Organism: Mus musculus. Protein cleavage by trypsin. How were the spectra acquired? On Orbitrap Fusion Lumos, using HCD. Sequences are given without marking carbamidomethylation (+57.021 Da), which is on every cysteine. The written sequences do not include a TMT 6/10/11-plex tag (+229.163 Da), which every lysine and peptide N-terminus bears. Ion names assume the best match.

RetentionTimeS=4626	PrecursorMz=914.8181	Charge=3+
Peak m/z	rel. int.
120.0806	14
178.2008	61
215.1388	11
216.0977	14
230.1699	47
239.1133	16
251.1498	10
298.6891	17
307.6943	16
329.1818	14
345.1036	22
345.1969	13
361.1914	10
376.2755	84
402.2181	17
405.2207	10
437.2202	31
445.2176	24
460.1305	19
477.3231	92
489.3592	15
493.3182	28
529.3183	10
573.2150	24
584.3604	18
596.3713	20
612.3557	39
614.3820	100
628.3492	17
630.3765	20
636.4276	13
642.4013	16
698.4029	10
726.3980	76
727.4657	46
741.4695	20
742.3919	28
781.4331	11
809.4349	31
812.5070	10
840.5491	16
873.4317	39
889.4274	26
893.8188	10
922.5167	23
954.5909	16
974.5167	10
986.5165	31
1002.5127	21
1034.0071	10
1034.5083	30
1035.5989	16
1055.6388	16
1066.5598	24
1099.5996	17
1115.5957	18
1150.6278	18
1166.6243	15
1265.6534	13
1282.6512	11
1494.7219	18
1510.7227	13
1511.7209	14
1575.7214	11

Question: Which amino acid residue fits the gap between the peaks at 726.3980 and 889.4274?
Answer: The gap amounts to 163.0294; the matching residue is methionine (M) with dioxidation at residue mass 163.0303.

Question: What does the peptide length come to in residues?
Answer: A total of 21 residues.

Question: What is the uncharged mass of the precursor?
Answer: Subtract 1.00728 from the m/z and multiply the result by 3: 2741.432 Da.

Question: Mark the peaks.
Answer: 376.28 y1 +K, 477.32 y2 +T, 614.38 y3 +H, 307.69 y3 2+, 727.47 y4 +I, 840.55 y5 +L, 954.59 y6 +N, 1055.64 y7 +T, 345.20 b1 +D, 402.22 b2 +G, 612.36 b4 +PL, 726.40 b5 +N, 889.43 b6 +M[Dioxidation], 1002.51 b7 +I, 1115.60 b8 +L, 596.37 y3-H2O, 298.69 y3-H2O 2+, 584.36 a4, 698.40 a5, 974.52 a7, 215.14 int(LT), 216.10 int(TN), 239.11 int(HT), 251.15 int(IH), 329.18 int(LTN), 345.10 int(DDGG), 230.17 tag ion

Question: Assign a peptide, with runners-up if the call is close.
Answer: DGPLNM[Dioxidation]ILDDGGDLTNLIHTK
Certainty: 0.90
Could also be: n/a

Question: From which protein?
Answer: Adenosylhomocysteinase (Ahcy, P50247), residues 122 to 142 (shared; other genes: 3).